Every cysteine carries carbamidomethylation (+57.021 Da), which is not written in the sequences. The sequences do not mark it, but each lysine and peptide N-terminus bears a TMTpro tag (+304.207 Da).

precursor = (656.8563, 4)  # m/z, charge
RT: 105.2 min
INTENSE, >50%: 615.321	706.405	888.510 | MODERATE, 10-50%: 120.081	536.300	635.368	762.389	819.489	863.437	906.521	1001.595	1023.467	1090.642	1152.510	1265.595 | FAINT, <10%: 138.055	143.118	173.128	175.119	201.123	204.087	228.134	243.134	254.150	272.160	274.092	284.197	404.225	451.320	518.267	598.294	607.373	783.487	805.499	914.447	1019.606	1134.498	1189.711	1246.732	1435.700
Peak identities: y1 +R at 175.119, y4 +TGA at 404.225, y5 +N at 518.267, y6 +P at 615.321, y7 +F at 762.389, y8 +T at 863.437, y9 +C at 1023.467, y10 +E at 1152.510, y11 +L at 1265.595, y13 +GL at 1435.700, b3 +SSG at 536.300, b4 +V at 635.368, b5 +A at 706.405, b6 +L at 819.489, b7 +S at 906.521, b8 +I at 1019.606, b9 +A at 1090.642, b10 +V at 1189.711, b11 +G at 1246.732, y6-NH3 at 598.294, y10-H2O at 1134.498, b7-H2O at 888.510, b8-H2O at 1001.595, a4 at 607.373, internal LS-CO at 173.128, internal LS at 201.123, internal GVA at 228.134, internal LE at 243.134, internal ALS-H2O at 254.150, internal ALS at 272.160, internal VAL at 284.197, imm. F at 120.081
Likeliest peptide: SSGVALSIAVGLLECTFPNTGAR
Chance of being right: 99%
Alternatives: nothing close
Molecular formula: C108[13C]7H191N29[15N]2O36S | Calculated mass: 2623.3964 Da | Intensity explained: 93% | Backbone bonds with an ion: 18 of 22 | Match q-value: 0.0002 | Source protein: Protein transport protein SEC23 (Sec23a, F7F6X6) | Residues: 263-285 | Taxon: Rattus norvegicus | Neutral mass: 2623.396 Da | Residues whose order the peaks leave open: S1-G3, T20-A22

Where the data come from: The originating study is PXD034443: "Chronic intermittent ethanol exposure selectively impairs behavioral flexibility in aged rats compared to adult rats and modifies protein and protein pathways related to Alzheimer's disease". This sample is of Rattus norvegicus origin. The sample: material: hippocampus; time: young adult (8 weeks old at start); tmt mix: ethanol gavage and water gavage rats; fraction: 22. Protease for the digest: trypsin. MS/MS acquired on Q Exactive HF.